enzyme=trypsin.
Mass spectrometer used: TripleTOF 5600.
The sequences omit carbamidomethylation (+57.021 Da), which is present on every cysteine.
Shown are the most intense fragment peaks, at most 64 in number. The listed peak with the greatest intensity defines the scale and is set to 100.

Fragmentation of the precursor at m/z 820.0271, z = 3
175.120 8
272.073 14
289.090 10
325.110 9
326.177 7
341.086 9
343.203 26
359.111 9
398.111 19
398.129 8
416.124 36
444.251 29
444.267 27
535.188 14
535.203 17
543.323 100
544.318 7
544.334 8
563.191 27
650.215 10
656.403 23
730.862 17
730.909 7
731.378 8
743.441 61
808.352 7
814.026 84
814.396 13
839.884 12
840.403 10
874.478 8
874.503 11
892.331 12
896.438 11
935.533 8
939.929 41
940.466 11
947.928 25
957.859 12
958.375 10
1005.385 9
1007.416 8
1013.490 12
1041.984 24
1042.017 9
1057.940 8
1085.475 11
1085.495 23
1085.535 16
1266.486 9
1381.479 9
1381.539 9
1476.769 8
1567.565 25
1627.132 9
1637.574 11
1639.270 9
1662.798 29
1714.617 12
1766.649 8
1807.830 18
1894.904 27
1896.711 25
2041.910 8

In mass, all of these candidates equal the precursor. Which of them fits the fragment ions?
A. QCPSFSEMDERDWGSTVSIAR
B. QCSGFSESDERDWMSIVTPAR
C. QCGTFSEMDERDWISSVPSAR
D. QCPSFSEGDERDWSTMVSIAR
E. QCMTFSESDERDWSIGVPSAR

B = QCSGFSESDERDWMSIVTPAR. The matched b and y ions number 2 for A, 15 for B, 2 for C, 2 for D and 2 for E.

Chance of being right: 0.99
Ions assigned:
y1: 175.12
b2-NH3: 272.07
y3-NH3: 326.18
y3: 343.20
b4-NH3: 416.12
y4: 444.25
y5: 543.32
b5-NH3: 563.19
b6-NH3: 650.22
y6: 656.40
y12²⁺: 730.86
y7: 743.44
precursor-H2O³⁺: 814.03
y8: 874.48
y15²⁺: 896.44
y16²⁺: 939.93
b16²⁺: 958.38
y17²⁺: 1013.49
y18²⁺: 1041.98
y19²⁺: 1085.50
b11-NH3: 1266.49
b12-NH3: 1381.48
b13-NH3: 1567.57
y14: 1662.80